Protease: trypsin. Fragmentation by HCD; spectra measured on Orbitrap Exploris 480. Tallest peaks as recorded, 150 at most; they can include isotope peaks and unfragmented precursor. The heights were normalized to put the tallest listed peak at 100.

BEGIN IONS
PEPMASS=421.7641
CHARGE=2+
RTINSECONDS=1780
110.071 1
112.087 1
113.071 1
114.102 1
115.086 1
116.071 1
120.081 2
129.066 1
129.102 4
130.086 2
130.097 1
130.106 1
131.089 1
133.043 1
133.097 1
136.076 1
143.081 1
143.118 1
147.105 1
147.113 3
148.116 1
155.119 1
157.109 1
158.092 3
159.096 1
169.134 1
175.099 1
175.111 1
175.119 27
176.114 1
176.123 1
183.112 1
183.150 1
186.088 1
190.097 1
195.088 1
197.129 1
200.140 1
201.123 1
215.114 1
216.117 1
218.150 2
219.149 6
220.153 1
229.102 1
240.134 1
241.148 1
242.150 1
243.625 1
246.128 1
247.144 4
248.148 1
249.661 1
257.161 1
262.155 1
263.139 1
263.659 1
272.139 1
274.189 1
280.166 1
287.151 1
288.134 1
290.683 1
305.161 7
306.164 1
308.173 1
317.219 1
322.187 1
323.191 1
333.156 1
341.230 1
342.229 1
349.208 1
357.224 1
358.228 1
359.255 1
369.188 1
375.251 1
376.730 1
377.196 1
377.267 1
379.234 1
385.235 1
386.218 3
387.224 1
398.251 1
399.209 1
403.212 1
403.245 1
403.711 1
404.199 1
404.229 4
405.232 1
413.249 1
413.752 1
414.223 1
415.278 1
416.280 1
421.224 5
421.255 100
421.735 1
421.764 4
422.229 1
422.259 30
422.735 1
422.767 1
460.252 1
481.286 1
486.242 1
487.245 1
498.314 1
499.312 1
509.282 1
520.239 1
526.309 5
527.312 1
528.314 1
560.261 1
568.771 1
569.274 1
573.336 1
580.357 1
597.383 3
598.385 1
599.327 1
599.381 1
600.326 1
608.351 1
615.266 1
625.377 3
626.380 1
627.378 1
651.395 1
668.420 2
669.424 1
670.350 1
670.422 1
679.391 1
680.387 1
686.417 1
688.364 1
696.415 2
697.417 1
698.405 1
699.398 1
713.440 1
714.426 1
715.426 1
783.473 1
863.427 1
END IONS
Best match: unidentified
Observed mass: 841.514 Da